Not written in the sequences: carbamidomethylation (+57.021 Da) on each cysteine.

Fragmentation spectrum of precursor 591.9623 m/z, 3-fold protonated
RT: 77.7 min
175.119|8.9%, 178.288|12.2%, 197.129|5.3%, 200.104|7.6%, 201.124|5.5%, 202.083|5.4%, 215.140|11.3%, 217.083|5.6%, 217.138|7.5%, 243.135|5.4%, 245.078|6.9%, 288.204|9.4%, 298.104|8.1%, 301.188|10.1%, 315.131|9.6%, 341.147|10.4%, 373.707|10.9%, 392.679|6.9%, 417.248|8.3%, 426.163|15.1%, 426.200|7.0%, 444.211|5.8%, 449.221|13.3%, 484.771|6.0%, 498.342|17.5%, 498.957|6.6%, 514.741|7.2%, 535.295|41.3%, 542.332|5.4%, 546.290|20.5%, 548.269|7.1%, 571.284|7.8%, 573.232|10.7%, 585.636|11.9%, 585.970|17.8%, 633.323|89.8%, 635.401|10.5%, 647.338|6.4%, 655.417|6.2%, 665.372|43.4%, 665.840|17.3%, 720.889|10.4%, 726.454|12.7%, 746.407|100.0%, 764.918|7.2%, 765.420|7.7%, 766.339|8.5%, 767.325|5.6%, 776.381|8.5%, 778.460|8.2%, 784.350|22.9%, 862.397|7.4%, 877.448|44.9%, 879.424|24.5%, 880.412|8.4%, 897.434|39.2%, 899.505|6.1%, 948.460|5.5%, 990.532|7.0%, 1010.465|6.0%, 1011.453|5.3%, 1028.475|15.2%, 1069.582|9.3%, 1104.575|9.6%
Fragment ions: {"175.119": "y1 +R", "288.204": "y2 +L", "417.248": "y3 +E", "546.290": "y4 +E", "633.323": "y5 +S", "746.407": "y6 +L", "373.707": "y6++", "877.448": "y7 +M", "990.532": "y8 +L", "1104.575": "y9 +N", "665.840": "y11++ +PE", "243.135": "b2 +EI", "444.211": "b4 +SN", "784.350": "b7 +PEN", "897.434": "b8 +L", "1028.475": "b9 +M", "426.200": "b4-H2O", "766.339": "b7-H2O", "767.325": "b7-NH3", "879.424": "b8-H2O", "880.412": "b8-NH3", "1010.465": "b9-H2O", "1011.453": "b9-NH3", "215.140": "a2", "201.124": "IS internal", "202.083": "SN internal", "217.083": "SE internal", "341.147": "NPE internal"}
Hits: {"EISNPENLMLSEELR": 0.99}
Modified residues: none
Chemical formula: C74H124N20O28S
Precursor error: +2.0 ppm
Intensity explained: 57%
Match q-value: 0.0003
Protein's organism: Escherichia coli
Neutral mass: 1772.865 Da
Stretches of unproven order: E1-I2, S3-N4, P5-E6

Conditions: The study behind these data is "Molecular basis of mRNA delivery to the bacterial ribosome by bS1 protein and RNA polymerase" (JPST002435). The biological source of the sample is Escherichia coli. Sample details: fraction: peptide SEC fraction 10. Proteins were cut into peptides with trypsin. Instrument = Orbitrap Fusion Lumos; fragmentation = HCD.